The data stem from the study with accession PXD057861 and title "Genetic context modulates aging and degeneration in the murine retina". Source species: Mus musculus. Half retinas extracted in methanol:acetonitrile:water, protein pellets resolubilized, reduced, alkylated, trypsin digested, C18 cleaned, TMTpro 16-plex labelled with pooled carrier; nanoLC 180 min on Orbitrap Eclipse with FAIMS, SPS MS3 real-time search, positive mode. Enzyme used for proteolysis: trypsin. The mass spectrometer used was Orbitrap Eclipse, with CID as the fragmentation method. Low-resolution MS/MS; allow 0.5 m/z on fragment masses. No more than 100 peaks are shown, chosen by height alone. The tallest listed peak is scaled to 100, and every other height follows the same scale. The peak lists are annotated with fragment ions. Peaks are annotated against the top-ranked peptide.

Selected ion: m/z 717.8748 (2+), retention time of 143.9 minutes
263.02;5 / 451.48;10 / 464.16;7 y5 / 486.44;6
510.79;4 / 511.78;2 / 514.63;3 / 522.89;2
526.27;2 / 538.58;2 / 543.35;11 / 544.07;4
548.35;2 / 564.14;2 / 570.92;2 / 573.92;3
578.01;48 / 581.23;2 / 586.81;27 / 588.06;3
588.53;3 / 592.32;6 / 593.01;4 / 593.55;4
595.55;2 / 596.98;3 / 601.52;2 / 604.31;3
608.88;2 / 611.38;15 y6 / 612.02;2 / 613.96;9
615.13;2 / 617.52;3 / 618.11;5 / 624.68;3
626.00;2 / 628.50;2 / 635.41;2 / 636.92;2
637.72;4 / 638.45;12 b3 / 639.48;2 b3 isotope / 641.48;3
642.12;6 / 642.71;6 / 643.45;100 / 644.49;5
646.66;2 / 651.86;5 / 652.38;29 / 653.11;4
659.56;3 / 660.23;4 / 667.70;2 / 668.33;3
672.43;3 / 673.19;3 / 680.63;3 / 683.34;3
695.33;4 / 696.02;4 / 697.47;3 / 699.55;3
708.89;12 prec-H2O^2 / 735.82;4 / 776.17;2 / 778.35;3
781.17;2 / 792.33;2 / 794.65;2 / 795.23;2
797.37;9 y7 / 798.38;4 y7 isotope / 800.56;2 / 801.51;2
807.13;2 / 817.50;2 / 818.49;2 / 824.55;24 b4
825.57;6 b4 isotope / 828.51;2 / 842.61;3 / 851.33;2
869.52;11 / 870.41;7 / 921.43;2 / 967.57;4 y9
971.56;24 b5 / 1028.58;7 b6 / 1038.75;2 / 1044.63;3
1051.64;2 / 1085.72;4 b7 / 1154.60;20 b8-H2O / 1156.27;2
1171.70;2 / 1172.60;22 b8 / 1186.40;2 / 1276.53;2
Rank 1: [+304.2071]-YAVWFGGSML
Est. probability: 99%
Other contenders: none
Monoisotopic mass: 1433.7338 Da
Precursor error: +0.9 ppm
Cleavages seen: 7 of 9
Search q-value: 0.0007